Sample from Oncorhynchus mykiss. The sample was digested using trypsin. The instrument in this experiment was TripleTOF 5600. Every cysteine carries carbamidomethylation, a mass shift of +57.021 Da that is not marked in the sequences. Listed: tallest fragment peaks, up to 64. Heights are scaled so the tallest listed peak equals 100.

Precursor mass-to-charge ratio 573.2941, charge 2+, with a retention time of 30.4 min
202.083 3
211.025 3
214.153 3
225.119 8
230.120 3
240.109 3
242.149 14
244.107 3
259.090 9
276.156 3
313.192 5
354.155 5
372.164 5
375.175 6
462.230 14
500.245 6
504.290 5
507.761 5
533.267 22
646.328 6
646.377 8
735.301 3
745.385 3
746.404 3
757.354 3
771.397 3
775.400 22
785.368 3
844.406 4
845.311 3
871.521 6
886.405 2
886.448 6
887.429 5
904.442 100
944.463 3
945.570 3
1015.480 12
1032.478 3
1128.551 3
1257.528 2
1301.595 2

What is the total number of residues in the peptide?
10 residues.

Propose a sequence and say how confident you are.
LQEELASAER (confidence 0.99)

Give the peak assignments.
a2 at 214.153; b2 at 242.149; y4 at 462.230; b4 at 500.245; y5 at 533.267; b7 at 771.397; y7 at 775.400; y8 at 904.442; y9-17 at 1015.480; y9 at 1032.478